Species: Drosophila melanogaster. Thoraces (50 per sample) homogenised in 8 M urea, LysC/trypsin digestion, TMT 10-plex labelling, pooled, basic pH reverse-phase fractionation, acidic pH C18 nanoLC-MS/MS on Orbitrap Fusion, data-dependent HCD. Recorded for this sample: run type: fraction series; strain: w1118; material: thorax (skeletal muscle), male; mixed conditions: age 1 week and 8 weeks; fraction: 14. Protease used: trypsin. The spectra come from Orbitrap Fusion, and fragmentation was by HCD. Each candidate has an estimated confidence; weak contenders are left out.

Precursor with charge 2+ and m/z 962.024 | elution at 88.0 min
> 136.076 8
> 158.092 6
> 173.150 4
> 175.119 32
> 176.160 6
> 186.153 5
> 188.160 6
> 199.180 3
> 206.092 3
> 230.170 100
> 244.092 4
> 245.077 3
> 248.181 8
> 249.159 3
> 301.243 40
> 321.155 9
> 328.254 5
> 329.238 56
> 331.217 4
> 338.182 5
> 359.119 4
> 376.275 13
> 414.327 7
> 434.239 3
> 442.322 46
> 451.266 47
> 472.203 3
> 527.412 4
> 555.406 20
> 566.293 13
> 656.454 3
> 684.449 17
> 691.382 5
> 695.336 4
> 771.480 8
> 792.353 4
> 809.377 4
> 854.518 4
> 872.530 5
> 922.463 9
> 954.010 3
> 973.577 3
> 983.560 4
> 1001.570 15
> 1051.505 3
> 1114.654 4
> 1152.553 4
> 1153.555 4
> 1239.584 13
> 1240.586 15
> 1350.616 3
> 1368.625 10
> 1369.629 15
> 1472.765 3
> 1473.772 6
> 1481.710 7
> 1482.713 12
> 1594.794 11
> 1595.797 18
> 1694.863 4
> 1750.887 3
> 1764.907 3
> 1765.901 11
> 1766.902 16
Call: (tmt)-VLIESTELNEDLYR
Match probability: 90%
Calculated monoisotopic mass: 1922.0200 Da
Bonds covered: 13 of 13
Source protein: Myosin heavy chain, muscle (Mhc, P05661)
Position in protein: 743-756
Organism: Drosophila melanogaster
Neutral mass: 1922.033 Da
Order taken from the database: none
Peak assignments: 136.076 (immonium Y), 158.092 (y1-NH3), 175.119 (y1), 230.170 (tag ion), 244.092 (int(NE)), 245.077 (int(ED)), 301.243 (a1), 321.155 (y2-NH3), 329.238 (b1), 338.182 (y2), 359.119 (int(NED)), 414.327 (a2), 434.239 (y3-NH3), 442.322 (b2), 451.266 (y3), 472.203 (int(LNED)), 527.412 (a3), 555.406 (b3), 566.293 (y4), 656.454 (a4), 684.449 (b4), 695.336 (y5), 771.480 (b5), 792.353 (y6-NH3), 809.377 (y6), 854.518 (b6-H2O), 872.530 (b6), 922.463 (y7), 973.577 (a7), 983.560 (b7-H2O), 1001.570 (b7), 1051.505 (y8), 1114.654 (b8), 1152.553 (y9), 1153.555 (y9 13C), 1239.584 (y10), 1240.586 (y10 13C), 1350.616 (y11-H2O), 1368.625 (y11), 1369.629 (y11 13C), 1472.765 (b11), 1473.772 (b11 13C), 1481.710 (y12), 1482.713 (y12 13C), 1594.794 (y13), 1595.797 (y13 13C)